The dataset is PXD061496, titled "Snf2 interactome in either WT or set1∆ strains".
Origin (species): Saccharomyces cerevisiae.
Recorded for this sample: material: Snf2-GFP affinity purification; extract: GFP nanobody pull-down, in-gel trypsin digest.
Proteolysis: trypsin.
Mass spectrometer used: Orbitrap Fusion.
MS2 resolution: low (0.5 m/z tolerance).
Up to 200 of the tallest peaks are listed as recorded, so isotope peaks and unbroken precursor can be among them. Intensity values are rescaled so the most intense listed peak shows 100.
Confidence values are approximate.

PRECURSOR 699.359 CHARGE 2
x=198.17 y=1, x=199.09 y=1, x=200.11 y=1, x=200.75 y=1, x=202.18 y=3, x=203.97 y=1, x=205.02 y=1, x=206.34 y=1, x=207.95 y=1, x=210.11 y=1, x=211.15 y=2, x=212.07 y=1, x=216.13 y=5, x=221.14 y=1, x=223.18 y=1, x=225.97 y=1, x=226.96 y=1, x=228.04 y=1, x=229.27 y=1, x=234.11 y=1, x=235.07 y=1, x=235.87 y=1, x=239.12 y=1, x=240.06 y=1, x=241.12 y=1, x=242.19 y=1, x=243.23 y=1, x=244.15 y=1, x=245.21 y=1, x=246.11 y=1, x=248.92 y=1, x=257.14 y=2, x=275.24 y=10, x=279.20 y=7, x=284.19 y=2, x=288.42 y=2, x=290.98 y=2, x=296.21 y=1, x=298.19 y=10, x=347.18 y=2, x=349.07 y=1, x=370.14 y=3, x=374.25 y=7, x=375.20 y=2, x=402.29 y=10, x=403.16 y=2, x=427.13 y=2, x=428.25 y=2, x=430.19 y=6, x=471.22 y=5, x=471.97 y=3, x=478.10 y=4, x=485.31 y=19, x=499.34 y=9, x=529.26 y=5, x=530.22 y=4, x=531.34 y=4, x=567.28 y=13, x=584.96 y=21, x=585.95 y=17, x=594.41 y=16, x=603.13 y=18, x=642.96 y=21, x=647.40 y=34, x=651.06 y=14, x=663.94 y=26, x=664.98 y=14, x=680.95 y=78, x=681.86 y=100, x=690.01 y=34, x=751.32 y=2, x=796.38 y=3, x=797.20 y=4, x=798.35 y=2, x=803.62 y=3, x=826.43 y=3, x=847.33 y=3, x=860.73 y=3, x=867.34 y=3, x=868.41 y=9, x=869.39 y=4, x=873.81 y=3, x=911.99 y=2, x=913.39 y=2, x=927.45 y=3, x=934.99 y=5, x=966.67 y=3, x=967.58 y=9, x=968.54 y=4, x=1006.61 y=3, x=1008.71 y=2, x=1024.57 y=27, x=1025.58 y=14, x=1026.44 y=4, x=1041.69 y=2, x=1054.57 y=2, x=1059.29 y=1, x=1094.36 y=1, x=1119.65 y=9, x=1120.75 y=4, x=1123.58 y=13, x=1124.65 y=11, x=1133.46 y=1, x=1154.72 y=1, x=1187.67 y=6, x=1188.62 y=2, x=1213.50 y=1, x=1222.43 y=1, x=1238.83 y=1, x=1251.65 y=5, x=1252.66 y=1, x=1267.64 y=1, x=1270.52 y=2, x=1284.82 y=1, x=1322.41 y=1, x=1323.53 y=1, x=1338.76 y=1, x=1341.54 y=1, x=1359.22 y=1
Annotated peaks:
211.15,b2
275.24,y2
374.25,b3
375.20,b3 iso1
471.22,b4
594.41,y9++
642.96,y10++
690.01,precursor-H2O++
826.43,y6
927.45,y7
1006.61,y8-H2O
1008.71,b8
1024.57,y8
1025.58,y8 iso1
1123.58,b9
1124.65,b9 iso1
1187.67,y9
1188.62,y9 iso1
1251.65,b10
1252.66,b10 iso1
Matches:
#1 LPYPTYWSDKK	0.99
Formula: C68H96N14O18; Calculated mass: 1396.7027 Da; Share of listed intensity explained: 25%; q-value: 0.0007; Taxon: Saccharomyces cerevisiae; Order not fixed by the main ion series: Y6-S8